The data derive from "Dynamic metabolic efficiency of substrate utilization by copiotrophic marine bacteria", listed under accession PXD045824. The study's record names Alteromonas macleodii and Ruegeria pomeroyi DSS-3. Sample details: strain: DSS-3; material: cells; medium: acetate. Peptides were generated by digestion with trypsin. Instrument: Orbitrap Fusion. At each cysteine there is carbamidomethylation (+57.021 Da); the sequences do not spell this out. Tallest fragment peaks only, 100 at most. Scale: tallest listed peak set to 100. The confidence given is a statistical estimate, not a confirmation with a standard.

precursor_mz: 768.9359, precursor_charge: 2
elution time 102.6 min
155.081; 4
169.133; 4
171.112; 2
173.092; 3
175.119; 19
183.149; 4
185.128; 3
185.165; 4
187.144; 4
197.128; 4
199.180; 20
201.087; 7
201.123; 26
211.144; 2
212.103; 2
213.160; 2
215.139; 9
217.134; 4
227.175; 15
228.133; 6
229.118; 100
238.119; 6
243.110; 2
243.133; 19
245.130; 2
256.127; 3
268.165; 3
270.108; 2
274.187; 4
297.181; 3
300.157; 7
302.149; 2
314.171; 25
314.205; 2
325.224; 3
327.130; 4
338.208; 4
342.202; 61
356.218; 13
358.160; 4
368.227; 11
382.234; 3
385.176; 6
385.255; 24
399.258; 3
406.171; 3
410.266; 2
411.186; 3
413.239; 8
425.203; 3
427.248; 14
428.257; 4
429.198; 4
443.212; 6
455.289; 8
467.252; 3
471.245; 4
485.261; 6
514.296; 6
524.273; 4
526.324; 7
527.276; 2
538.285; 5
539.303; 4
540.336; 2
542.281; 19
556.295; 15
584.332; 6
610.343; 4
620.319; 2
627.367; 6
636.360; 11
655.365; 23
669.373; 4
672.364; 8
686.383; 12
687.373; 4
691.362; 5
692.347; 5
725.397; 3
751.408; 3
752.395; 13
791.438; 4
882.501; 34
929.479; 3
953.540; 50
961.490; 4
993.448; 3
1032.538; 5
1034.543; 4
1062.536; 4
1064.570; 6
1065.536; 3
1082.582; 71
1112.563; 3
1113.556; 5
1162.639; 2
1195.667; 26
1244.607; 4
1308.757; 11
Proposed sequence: VELIEAIPGTEPIR (confidence 99%)
Modified residues: none | Formula: C69H117N17O22 | Calculated mass: 1535.8559 Da | Precursor mass error: +0.9 ppm | Backbone bonds with an ion: 9 of 13 | Protein match: Threonine--tRNA ligase (thrS, Q5LTX8) | Position in protein: 160-173 | Neutral mass: 1535.857 Da | Residues whose order the peaks leave open: V1-E2, I7-P8, G9-T10, P12-I13
Interpreted peaks:
| m/z | ion |
|---|---|
| 155.08 | PG internal |
| 173.09 | EA-CO internal |
| 175.12 | y1 |
| 183.15 | IP-CO internal |
| 185.13 | AI internal |
| 199.18 | LI-CO internal |
| 201.09 | EA internal |
| 201.12 | a2 |
| 211.14 | IP internal |
| 215.14 | EL-CO internal |
| 227.18 | LI internal |
| 229.12 | b2 |
| 238.12 | PGT-H2O internal |
| 243.13 | EL internal |
| 256.13 | PGT internal |
| 268.17 | IPG internal |
| 314.17 | IEA internal |
| 314.21 | a3 |
| 338.21 | ELI-H2O internal |
| 342.20 | b3 |
| 356.22 | ELI internal |
| 368.23 | y3-NH3 |
| 385.26 | y3 |
| 455.29 | b4 |
| 485.26 | ELIE internal |
| 514.30 | y4 |
| 584.33 | b5 |
| 627.37 | a6 |
| 655.37 | b6 |
| 672.36 | y6 |
| 751.41 | y7-H2O |
| 752.40 | y7-NH3 |
| 882.50 | y8 |
| 953.54 | y9 |
| 1064.57 | y10-H2O |
| 1082.58 | y10 |
| 1195.67 | y11 |
| 1308.76 | y12 |